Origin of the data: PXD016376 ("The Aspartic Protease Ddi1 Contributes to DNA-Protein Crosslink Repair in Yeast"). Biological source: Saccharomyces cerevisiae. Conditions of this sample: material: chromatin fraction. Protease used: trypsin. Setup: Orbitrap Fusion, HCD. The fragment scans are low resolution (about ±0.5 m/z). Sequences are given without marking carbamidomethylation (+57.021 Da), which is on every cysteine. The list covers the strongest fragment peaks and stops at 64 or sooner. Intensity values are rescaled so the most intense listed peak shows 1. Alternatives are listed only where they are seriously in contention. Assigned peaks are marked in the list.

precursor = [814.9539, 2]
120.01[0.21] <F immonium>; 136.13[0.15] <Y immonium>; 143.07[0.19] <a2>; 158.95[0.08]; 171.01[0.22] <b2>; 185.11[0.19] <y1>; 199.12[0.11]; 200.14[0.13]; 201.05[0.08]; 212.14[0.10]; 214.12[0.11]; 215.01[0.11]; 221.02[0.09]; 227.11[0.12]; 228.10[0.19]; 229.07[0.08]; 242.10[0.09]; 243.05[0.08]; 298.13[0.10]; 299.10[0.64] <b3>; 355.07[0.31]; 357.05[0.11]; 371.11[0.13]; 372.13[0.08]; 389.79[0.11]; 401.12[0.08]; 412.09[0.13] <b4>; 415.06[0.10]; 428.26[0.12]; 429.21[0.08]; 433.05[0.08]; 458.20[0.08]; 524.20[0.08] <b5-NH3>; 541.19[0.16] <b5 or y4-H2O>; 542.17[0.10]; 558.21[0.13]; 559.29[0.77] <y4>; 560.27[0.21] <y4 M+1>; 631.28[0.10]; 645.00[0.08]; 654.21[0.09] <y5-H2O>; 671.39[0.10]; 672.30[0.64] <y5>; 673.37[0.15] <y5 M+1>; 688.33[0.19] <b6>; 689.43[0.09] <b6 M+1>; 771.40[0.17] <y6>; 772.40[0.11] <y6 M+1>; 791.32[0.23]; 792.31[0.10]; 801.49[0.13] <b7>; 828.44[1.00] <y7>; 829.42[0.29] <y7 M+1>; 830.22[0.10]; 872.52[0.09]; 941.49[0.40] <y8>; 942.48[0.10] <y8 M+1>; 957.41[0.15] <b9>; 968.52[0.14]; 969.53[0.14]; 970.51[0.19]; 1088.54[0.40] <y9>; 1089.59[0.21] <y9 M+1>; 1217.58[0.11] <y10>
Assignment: GIQIEFLGVLPNYR[Label:13C(6)15N(4)]
Reliability: 0.99
Chemical formula: C70[13C]6H119N15[15N]4O20
Backbone bonds with an ion: 10 of 13
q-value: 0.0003
Species: Saccharomyces cerevisiae
Neutral mass: 1627.893 Da
Order taken from the database: G1-I2, P11-Y13